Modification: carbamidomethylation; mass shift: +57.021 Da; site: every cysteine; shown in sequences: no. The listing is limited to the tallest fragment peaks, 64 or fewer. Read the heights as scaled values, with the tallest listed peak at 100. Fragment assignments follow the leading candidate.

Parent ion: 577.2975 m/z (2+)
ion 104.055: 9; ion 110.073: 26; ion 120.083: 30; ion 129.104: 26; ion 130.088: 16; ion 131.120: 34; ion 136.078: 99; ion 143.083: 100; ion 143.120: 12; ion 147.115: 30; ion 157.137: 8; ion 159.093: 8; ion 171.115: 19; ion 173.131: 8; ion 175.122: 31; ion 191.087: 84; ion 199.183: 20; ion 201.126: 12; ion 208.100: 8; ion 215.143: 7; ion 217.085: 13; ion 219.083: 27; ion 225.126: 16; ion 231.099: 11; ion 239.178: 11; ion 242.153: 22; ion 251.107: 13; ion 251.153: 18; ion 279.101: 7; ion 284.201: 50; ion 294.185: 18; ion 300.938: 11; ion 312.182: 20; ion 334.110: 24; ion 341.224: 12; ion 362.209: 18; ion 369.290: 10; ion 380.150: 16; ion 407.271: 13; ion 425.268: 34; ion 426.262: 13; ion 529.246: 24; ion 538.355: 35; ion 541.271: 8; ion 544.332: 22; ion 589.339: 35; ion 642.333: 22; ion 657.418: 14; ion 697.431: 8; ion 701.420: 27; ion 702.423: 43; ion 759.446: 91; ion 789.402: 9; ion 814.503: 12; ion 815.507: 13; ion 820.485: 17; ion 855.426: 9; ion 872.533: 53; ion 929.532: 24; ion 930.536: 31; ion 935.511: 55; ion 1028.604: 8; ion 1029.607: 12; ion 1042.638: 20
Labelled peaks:
immonium Y 136.08
a2 191.09
y7 935.51
y1 147.12
immonium F 120.08
b2 219.08
immonium H 110.07
y1-H2O 129.10
b3 334.11
internal DYLH 529.25
y4 544.33
y2 294.19
y6 820.49
y1-NH3 130.09
y5 657.42
y3 407.27
immonium M 104.06
Sequence: SMDYLHLFK
Probability correct: 0.99
Mods: none | Precursor error: +14.4 ppm | Matched intensity: 34% | Cleavages seen: 7 of 8 | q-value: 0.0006 | Residues the ladder does not order: S1-M2

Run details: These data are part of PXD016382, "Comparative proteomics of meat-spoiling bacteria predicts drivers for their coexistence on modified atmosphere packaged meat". Recorded for this sample: material: bacterial cells; medium: meat simulation medium; time: exponential growth phase. Proteins were cut into peptides with trypsin. The measurements used Q Exactive HF-X as the mass spectrometer and HCD for fragmentation.